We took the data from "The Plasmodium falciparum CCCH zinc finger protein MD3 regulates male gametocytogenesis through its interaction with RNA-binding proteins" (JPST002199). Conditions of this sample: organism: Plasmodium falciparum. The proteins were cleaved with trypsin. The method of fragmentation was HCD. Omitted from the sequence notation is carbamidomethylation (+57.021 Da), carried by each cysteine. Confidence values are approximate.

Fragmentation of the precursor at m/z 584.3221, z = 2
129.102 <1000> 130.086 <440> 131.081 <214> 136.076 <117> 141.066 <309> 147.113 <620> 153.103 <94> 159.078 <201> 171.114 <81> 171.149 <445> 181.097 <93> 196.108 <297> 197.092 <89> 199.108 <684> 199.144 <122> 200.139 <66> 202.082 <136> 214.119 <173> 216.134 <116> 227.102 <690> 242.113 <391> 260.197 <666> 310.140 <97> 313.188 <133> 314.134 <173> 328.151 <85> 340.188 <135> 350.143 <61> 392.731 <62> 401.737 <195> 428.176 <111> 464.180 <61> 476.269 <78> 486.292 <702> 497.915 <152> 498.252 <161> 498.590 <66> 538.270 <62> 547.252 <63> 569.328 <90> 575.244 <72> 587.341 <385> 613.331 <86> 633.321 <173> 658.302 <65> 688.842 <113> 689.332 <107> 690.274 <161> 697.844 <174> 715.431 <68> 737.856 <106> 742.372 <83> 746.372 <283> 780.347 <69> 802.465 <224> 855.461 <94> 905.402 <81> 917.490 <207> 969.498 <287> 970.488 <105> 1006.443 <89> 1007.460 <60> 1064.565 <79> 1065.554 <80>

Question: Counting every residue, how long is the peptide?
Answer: Its length is 10 residues.

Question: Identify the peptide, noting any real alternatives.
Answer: VVNIEHTLDK
Estimated confidence: confident

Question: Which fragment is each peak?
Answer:
* 129.102 = y1-H2O
* 147.113 = y1
* 171.149 = a2
* 130.086 = y1-NH3
* 969.498 = y8
* 313.188 = b3
* 199.144 = b2
* 855.461 = y7
* 613.331 = y5
* 742.372 = y6
* 476.269 = y4
Likely co-fragmented peptide: GTTPESNFDSKTPEIK (3+), giving b2 159.078, y2 260.197, y4 486.292, y5 587.341, y6 715.431, y7 802.465, y8 917.490, y9 1064.565